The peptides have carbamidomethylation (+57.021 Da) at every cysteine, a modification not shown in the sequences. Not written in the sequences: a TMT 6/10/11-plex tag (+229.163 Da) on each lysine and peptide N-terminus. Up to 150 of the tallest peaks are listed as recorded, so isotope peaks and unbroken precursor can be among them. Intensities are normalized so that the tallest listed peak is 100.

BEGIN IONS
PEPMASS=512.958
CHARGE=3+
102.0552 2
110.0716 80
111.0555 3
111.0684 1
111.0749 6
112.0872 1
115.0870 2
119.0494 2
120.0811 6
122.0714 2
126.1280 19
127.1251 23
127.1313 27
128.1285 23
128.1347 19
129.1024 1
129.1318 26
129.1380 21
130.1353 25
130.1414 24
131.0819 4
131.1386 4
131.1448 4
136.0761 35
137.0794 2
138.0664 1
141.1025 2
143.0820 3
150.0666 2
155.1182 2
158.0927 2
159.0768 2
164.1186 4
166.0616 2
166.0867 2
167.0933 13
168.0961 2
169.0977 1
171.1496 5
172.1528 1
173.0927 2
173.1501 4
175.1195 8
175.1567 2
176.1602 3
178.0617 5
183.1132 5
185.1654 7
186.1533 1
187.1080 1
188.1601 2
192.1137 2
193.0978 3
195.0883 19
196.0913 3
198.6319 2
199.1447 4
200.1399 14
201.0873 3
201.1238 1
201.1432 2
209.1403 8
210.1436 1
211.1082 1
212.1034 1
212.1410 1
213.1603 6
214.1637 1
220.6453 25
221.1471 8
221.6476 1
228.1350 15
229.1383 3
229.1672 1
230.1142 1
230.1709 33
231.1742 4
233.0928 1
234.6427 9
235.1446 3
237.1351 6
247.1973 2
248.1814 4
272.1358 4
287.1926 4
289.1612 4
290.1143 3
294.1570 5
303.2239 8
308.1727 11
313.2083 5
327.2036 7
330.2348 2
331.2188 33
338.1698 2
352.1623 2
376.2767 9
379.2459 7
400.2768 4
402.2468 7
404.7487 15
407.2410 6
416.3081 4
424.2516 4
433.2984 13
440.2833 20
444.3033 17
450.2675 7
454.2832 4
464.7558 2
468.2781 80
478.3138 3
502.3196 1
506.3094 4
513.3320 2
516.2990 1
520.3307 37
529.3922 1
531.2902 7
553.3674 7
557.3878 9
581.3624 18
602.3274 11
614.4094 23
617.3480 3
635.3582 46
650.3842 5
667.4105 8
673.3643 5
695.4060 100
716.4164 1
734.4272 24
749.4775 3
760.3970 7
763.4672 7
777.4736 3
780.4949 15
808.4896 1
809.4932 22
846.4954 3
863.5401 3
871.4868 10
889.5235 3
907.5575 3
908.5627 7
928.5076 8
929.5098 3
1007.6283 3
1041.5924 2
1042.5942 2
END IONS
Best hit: TLIGYSAAELNR (confidence 0.99)
Mods: only the fixed ones
Molecular formula: C65[13C]4H114N17[15N]O21
Theoretical neutral mass: 1535.8510 Da
Share of listed intensity explained: 34%
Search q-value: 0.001
Precursor neutral mass: 1535.852 Da
Peaks accounted for:
| m/z | ion |
|---|---|
| 102.0552 | imm E |
| 112.0872 | imm R-NH3 |
| 126.1280 | tag reporter |
| 127.1251 | tag reporter |
| 127.1313 | tag reporter |
| 128.1285 | tag reporter |
| 128.1347 | tag reporter |
| 129.1318 | tag reporter |
| 129.1380 | tag reporter |
| 130.1353 | tag reporter |
| 130.1414 | tag reporter |
| 131.1386 | tag reporter |
| 131.1448 | tag reporter |
| 136.0761 | imm Y |
| 137.0794 | imm Y iso1 |
| 158.0927 | y1-NH3 |
| 175.1195 | y1 |
| 230.1709 | whole tag |
| 231.1742 | whole tag iso1 |
| 272.1358 | y2-NH3 |
| 289.1612 | y2 |
| 303.2239 | a1 |
| 331.2188 | b1 |
| 402.2468 | y3 |
| 416.3081 | a2 |
| 444.3033 | b2 |
| 529.3922 | a3 |
| 531.2902 | y4 |
| 557.3878 | b3 |
| 602.3274 | y5 |
| 614.4094 | b4 |
| 673.3643 | y6 |
| 749.4775 | a5 |
| 760.3970 | y7 |
| 777.4736 | b5 |
| 846.4954 | b6-H2O |

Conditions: The origin of the sample is Homo sapiens. Sample conditions: strain: iPSC line with NKX2-1 GFP and SFTPC tdTomato reporters; material: iPSC-derived alveolar epithelial type 2 cells; genotype: doxycycline-inducible KRAS G12D in AAVS1; extract: whole proteome; tmt mix: doxycycline vs vehicle. Protease for the digest: trypsin. Acquisition instrument: Q Exactive HF-X. Fragment m/z values are singly charged equivalents where a charge could be assigned, and as recorded otherwise.